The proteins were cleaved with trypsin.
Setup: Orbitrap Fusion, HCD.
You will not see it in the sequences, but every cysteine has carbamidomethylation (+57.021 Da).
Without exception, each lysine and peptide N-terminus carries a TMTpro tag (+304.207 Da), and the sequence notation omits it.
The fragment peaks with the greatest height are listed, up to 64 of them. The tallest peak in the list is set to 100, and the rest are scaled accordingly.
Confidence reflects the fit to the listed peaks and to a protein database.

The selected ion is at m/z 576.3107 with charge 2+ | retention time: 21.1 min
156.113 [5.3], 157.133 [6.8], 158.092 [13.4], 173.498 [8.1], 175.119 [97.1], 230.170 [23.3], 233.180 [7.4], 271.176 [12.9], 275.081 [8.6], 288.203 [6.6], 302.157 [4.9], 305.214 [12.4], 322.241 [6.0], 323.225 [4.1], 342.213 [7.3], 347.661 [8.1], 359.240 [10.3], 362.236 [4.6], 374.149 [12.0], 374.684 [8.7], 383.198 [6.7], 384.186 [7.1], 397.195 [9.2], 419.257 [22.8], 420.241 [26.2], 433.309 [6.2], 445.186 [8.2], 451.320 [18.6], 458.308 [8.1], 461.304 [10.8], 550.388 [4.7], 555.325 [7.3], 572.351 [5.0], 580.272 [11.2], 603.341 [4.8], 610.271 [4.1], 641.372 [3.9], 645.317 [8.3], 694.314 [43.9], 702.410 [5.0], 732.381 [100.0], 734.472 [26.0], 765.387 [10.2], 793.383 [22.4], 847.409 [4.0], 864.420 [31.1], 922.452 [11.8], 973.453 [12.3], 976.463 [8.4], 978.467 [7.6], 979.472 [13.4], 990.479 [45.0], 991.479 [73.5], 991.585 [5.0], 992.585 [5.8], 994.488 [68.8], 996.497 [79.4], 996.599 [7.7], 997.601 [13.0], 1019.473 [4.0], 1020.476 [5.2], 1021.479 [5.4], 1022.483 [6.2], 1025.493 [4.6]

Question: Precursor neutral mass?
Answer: 1150.607 Da, obtained as 2 × (m/z − 1.00728).

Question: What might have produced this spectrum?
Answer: {"DCNVAIR": "99%"}

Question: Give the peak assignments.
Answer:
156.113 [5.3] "?", 157.133 [6.8] "?", 158.092 [13.4] "y1-NH3", 173.498 [8.1] "?", 175.119 [97.1] "y1", 230.170 [23.3] "?", 233.180 [7.4] "?", 271.176 [12.9] "y2-NH3", 275.081 [8.6] "?", 288.203 [6.6] "y2", 302.157 [4.9] "?", 305.214 [12.4] "intact tag", 322.241 [6.0] "?", 323.225 [4.1] "?", 342.213 [7.3] "y3-NH3", 347.661 [8.1] "?", 359.240 [10.3] "y3", 362.236 [4.6] "?", 374.149 [12.0] "internal CNV", 374.684 [8.7] "?", 383.198 [6.7] "?", 384.186 [7.1] "?", 397.195 [9.2] "?", 419.257 [22.8] "?", 420.241 [26.2] "b1", 433.309 [6.2] "?", 445.186 [8.2] "internal CNVA", 451.320 [18.6] "?", 458.308 [8.1] "y4", 461.304 [10.8] "?", 550.388 [4.7] "?", 555.325 [7.3] "y5-NH3", 572.351 [5.0] "y5", 580.272 [11.2] "b2", 603.341 [4.8] "?", 610.271 [4.1] "?", 641.372 [3.9] "?", 645.317 [8.3] "?", 694.314 [43.9] "b3", 702.410 [5.0] "?", 732.381 [100.0] "y6", 734.472 [26.0] "?", 765.387 [10.2] "a4", 793.383 [22.4] "b4", 847.409 [4.0] "?", 864.420 [31.1] "b5", 922.452 [11.8] "?", 973.453 [12.3] "?", 976.463 [8.4] "?", 978.467 [7.6] "?", 979.472 [13.4] "?", 990.479 [45.0] "?", 991.479 [73.5] "?", 991.585 [5.0] "?", 992.585 [5.8] "?", 994.488 [68.8] "?", 996.497 [79.4] "?", 996.599 [7.7] "?", 997.601 [13.0] "?", 1019.473 [4.0] "?", 1020.476 [5.2] "?", 1021.479 [5.4] "?", 1022.483 [6.2] "?", 1025.493 [4.6] "?"

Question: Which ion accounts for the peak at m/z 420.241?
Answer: The ion observed at m/z 420.241 is b1. It represents the first residue (D), charge 1+.

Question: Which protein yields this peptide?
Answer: WASH complex subunit 5 (Washc5, A0A8I6AFP0), residues 368 to 374 (shared; other genes: 1).

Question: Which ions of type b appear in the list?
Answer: b1, b2, b3, b4 and b5.